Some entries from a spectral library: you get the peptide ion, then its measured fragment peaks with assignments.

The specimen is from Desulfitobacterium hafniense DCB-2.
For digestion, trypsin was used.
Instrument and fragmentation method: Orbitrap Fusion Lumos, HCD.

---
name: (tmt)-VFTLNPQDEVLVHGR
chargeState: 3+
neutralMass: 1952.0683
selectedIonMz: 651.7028
MZ: [101.07,110.07,115.09,120.08,136.08,158.09,175.12,178.25,178.25,186.11,214.11,226.12,228.14,230.17,230.18,246.16,273.21,301.21,301.25,313.18,329.24,341.15,369.20,376.28,386.30,414.30,424.26,463.26,468.27,476.31,485.33,486.34,498.25,504.35,518.30,532.30,533.33,537.34,559.35,560.32,563.30,577.36,581.36,588.32,598.82,655.36,690.45,697.38,701.40,707.40,718.39,727.39,756.93,757.44,776.92,804.49,809.47,812.95,821.46,909.46,924.50,925.51,926.52,1117.69]
y: [7,73,6,11,14,8,13,13,56,22,14,7,23,100,7,19,14,68,8,10,9,8,10,16,16,49,18,8,8,9,18,34,6,11,8,14,9,23,10,7,7,22,8,7,15,10,16,30,6,9,7,12,7,9,10,25,12,7,8,23,22,14,16,7]
label: ["immonium Q","immonium H",null,"immonium F",null,"y1-NH3","y1",null,null,null,null,null,null,"cleaved tag",null,null,null,null,"a1",null,"b1","internal-PQD","y3",null,null,null,null,null,"y4","b2",null,null,null,null,null,null,null,null,"b3-H2O",null,null,"b3","y5",null,null,null,"b4",null,null,null,null,null,null,null,null,"b5","y7",null,null,null,"y8",null,null,null]
Assignment confidence: 99%

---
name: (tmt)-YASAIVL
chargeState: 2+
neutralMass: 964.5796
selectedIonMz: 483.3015
MZ: [110.07,116.07,120.08,132.10,136.08,167.02,175.12,176.16,178.25,185.17,199.18,201.12,211.04,213.16,221.03,226.08,227.09,229.12,230.16,230.17,231.17,233.17,267.15,281.19,343.26,359.15,365.24,376.28,393.24,436.28,464.27,465.21,477.33,487.31,521.30,523.31,533.30,551.31,576.34,592.33,594.35,604.33,606.39,622.34,624.40,707.43,735.43,737.48,834.50,967.55]
y: [1,1,4,9,1,12,1,1,11,2,2,3,2,1,1,1,3,8,1,14,10,3,2,1,2,1,5,7,12,4,14,1,11,2,1,5,10,55,3,2,26,17,2,100,9,9,25,3,2,1]
label: [null,null,null,"y1","immonium Y",null,null,null,null,null,null,null,null,"y2-H2O",null,null,null,null,null,"cleaved tag","y2",null,null,null,null,null,"a1",null,"b1","a2","b2",null,null,null,null,"a3","b3-H2O","b3",null,null,"a4","b4-H2O",null,"b4",null,"a5","b5",null,"b6",null]
Assignment confidence: 99%

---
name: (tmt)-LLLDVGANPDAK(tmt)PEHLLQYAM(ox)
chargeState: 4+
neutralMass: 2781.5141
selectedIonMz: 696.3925
MZ: [101.07,110.07,120.08,136.08,149.03,166.05,173.09,178.25,178.26,187.11,229.12,230.17,237.09,242.15,251.15,293.08,315.26,343.26,364.16,376.28,392.27,400.16,408.19,420.78,428.35,429.31,433.30,456.34,477.25,488.78,502.78,510.21,545.32,545.82,559.32,559.82,569.43,590.33,613.39,615.86,641.39,677.39,679.89,680.39,684.46,737.41,747.93,755.43,761.42,761.92,783.52,797.44,833.51,840.55,867.48,879.97,911.58,947.06,966.07,1004.54,1005.55,1025.62,1026.62,1117.63]
y: [3,9,2,8,3,31,8,9,5,3,3,25,11,3,3,3,6,13,7,4,3,3,3,3,3,4,4,20,4,6,14,3,4,5,7,9,14,3,3,7,11,4,7,9,100,4,3,4,3,4,11,4,4,35,5,3,13,3,4,3,5,5,5,3]
label: ["immonium Q","immonium H",null,"immonium Y",null,"y1","y2-CH4SO",null,null,null,"internal-LD","cleaved tag","y2","internal-LQ","internal-HL",null,"a1","b1","internal-PEH",null,null,"y3",null,null,"a2","internal-AK(tmt)",null,"b2","internal-PEHL",null,null,"y4-H2O",null,null,null,null,"b3","internal-PEHLL",null,null,"internal-PDAK(tmt)",null,null,"p-CH4SO++++","b4",null,null,null,null,null,"b5",null,"b12++","b6","internal-PDAK(tmt)PE",null,"b7",null,null,null,null,"b8","b8 M+1",null]
Assignment confidence: 99%

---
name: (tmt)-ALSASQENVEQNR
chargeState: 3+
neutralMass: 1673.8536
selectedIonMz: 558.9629
MZ: [101.07,102.06,158.09,175.12,186.13,198.09,216.10,226.08,230.17,240.10,241.08,244.09,258.11,272.14,273.21,289.16,301.21,321.20,345.20,355.13,386.30,400.20,414.30,417.22,473.26,473.33,483.32,501.33,528.26,544.30,544.37,546.27,550.32,554.36,572.37,631.40,641.39,645.34,655.32,657.38,658.39,659.40,676.42,742.35,759.38,759.46,769.45,771.43,772.43,772.46,787.46,842.46,843.47,870.41,871.40,887.48,888.42,916.50,942.53,958.52,959.52,961.53,982.43,1030.54]
y: [12,10,15,68,8,7,12,10,28,9,14,7,9,16,11,15,29,15,16,7,9,12,47,43,11,7,41,100,13,24,20,76,8,20,97,12,40,39,10,11,14,48,10,16,54,7,9,10,17,17,23,10,30,9,15,11,36,15,7,41,47,37,10,9]
label: ["immonium Q","immonium E","y1-NH3","y1",null,"internal-SQ-H2O","internal-SQ","internal-EN-H2O","cleaved tag","internal-QE-H2O",null,"internal-EN","internal-QE","y2-NH3","a1","y2","b1",null,null,null,"a2","y3-NH3","b2","y3",null,"a3","b3-H2O","b3","y4-H2O",null,"a4","y4",null,"b4-H2O","b4","a5","b5-H2O","y5",null,null,null,"b5",null,"y6-NH3","y6","a6","b6-H2O",null,null,null,"b6",null,null,"y7-H2O","y7-NH3",null,"y7","b7",null,null,null,null,null,"b8"]
Assignment confidence: 99%